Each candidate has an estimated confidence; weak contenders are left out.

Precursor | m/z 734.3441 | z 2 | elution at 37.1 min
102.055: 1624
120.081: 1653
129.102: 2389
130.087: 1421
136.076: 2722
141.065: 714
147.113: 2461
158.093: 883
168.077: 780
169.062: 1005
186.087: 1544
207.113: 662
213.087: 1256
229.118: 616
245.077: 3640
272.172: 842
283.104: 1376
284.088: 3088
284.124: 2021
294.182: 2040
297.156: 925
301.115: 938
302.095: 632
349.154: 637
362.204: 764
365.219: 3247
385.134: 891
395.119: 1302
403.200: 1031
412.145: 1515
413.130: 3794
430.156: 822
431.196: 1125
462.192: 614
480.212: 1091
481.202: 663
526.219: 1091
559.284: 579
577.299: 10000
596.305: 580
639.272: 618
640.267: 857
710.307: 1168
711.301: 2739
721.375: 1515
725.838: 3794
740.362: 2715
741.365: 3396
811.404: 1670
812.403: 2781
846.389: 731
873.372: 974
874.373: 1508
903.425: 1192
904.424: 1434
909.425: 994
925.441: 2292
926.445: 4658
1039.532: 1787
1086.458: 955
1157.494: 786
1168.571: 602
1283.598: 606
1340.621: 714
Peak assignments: 577.30 is y5 | 413.13 is b4-NH3 | 245.08 is DE internal | 365.22 is y3 | 284.09 is b3-NH3 | 711.30 is b7-NH3 | 136.08 is imm Y | 740.36 is y6 | 147.11 is y1 | 129.10 is y1-H2O | 925.44 is y8 | 294.18 is y2 | 284.12 is PDA internal | 811.40 is y7 | 120.08 is imm F | 102.06 is imm E | 186.09 is b2 | 412.15 is b4-H2O | 130.09 is y1-NH3 | 283.10 is b3-H2O | 213.09 is PD internal | 710.31 is b7-H2O | 431.20 is PDAF internal | 526.22 is b5-NH3 | 169.06 is b2-NH3 | 873.37 is b8-H2O | 301.12 is b3 | 158.09 is a2 | 430.16 is b4 | 168.08 is b2-H2O | 349.15 is NAY internal | 639.27 is b6-H2O | 559.28 is y5-H2O
Ranked matches:
#1 QGDELNAYPDAFK (very strong)
Modified residues: none | Monoisotopic mass: 1466.6678 Da | Cleavages seen: 10 of 12 | Protein match: Electron transfer flavoprotein-ubiquinone oxidoreductase (WJ68_35445, A0ABD4E9Q9) | Protein positions: 365-377 | Measured neutral mass: 1466.674 Da | Residues the ladder does not order: Q1-G2, P9-D10

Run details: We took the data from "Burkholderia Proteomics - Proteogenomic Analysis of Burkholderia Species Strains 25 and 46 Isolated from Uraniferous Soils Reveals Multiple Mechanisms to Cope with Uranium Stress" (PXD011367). The sample was sourced from Burkholderia sp. H5.7(2011). Sample details: strain: SRS-46; genome: SAMN08567954; material: cells; treatment: untreated (no uranium); dose: 0 µM uranium; time: 1 day; medium: 4 M medium with 0.04% yeast extract. The proteins underwent trypsin digestion. Instrument of acquisition: Q Exactive.